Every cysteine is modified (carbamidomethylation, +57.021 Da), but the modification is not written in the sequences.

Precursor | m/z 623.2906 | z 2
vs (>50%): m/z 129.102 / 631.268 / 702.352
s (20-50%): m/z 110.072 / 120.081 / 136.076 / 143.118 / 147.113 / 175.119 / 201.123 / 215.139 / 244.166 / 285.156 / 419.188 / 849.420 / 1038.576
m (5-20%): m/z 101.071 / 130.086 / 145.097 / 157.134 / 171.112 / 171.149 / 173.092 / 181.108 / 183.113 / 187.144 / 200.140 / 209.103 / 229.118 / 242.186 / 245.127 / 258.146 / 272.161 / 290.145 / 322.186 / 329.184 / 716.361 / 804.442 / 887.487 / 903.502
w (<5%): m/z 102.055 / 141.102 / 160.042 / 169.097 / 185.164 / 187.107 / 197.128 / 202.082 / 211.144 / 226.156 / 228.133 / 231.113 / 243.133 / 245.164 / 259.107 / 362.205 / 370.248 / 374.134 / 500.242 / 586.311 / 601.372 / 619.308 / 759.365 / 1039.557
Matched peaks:
- 175.119: y1 +R
- 290.145: y2 +D
- 419.188: y3 +E
- 631.268: y5 +PD
- 759.365: y6 +K
- 259.107: b2 +[Gln->pyro-Glu]-QF
- 374.134: b3 +D
- 231.113: a2
- 101.071: imm(Q)
- 102.055: imm(E)
- 120.081: imm(F)
Peptide: [Gln->pyro-Glu]-QFDLKPDEDR, probability 0.99
Modifications: cyclisation to pyroglutamate on the N-terminus
Elemental formula: C54H80N14O20
Monoisotopic mass: 1244.5673 Da
Bonds covered: 7 of 9
Observed mass: 1244.567 Da

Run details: Proteins were subjected to digestion with trypsin. Note that the data were acquired on Q Exactive HF with HCD fragmentation.